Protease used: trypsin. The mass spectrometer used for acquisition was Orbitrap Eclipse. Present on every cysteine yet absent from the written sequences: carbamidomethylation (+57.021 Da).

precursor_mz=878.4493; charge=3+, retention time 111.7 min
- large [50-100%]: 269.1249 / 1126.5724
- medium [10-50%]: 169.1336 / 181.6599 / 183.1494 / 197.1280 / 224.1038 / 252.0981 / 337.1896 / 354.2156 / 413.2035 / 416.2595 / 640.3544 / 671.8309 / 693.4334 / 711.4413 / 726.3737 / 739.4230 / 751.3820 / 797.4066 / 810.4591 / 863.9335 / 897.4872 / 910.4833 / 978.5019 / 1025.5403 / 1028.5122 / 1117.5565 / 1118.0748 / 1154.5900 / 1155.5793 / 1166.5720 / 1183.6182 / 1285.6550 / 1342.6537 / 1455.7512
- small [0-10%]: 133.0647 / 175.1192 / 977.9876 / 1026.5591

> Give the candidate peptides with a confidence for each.
NGPLPVTDLAEAIGMEQSAVSHQLR - 99%

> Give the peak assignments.
169.1336 internal-PV-CO | 175.1192 y1 | 197.1280 internal-PV | 252.0981 b3-NH3 | 269.1249 b3 | 413.2035 internal-PVTD | 416.2595 y3 | 640.3544 y5 | 671.8309 y12^2 | 739.4230 y6 | 810.4591 y7 | 863.9335 y16^2 | 897.4872 y8 | 977.9876 y18^2 | 1025.5403 y9 | 1028.5122 y19^2 | 1117.5565 y21-H2O^2 | 1126.5724 y21^2 | 1154.5900 y10 | 1342.6537 y12 | 1455.7512 y13

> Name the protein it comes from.
HTH-type transcriptional regulator NmtR (nmtR, O69711), residues 44 to 68.